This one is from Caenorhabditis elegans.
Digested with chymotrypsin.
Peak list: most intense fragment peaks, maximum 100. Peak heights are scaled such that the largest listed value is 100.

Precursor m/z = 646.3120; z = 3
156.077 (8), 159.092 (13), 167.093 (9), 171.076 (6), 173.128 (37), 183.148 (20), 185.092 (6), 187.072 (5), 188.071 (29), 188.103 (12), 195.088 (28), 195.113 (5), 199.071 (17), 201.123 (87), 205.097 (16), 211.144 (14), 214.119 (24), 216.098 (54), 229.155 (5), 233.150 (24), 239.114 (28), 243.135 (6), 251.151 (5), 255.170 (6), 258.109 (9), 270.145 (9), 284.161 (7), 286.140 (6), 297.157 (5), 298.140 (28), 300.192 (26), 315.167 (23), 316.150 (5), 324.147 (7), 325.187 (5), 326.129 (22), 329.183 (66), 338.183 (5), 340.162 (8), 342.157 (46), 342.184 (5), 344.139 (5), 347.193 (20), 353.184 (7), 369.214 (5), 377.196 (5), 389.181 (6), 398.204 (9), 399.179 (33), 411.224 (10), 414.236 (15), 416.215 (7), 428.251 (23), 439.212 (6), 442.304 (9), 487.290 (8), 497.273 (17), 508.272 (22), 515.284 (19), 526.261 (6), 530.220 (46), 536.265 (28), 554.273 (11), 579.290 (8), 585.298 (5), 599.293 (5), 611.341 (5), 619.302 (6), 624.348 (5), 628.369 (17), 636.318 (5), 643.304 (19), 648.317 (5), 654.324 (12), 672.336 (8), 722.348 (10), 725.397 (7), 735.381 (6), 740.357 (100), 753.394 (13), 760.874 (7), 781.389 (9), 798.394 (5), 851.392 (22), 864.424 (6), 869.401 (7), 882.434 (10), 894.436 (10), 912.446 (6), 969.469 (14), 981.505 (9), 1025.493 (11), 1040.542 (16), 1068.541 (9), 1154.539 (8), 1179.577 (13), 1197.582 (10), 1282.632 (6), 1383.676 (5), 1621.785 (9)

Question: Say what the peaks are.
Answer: 205.097 -> y1, 342.157 -> y2, 399.179 -> y3, 530.220 -> y4, 643.304 -> y5, 740.357 -> y6, 869.401 -> y7, 1025.493 -> y9, 1154.539 -> y10, 1282.632 -> y11, 1383.676 -> y12, 760.874 -> y13^2, 1621.785 -> y14, 316.150 -> b3, 912.446 -> b8, 969.469 -> b9, 1068.541 -> b10, 1197.582 -> b11, 599.293 -> b11^2, 798.394 -> b15^2, 324.147 -> y2-H2O, 851.392 -> y7-H2O, 199.071 -> b2-H2O, 298.140 -> b3-H2O, 894.436 -> b8-H2O, 526.261 -> b10-NH3^2, 1179.577 -> b11-H2O, 1040.542 -> a10, 286.140 -> EGV internal, 297.157 -> KEG-H2O internal, 315.167 -> KEG internal, 326.129 -> MGH internal, 338.183 -> VTH internal, 340.162 -> THT internal, 342.184 -> PIM internal, 414.236 -> KEGV internal, 416.215 -> TKEG internal, 439.212 -> IMGH internal, 536.265 -> PIMGH internal, 159.092 -> W immonium

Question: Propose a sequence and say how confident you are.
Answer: DTVTHTKEGVEPIMGHW, probability 0.99

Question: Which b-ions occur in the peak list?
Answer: b3, b8, b9, b10, b11 and b15.

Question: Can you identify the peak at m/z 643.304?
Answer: m/z 643.304 is labelled y5, which refers to the last 5 residues (IMGHW), charge 1+.

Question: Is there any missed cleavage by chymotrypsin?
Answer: No.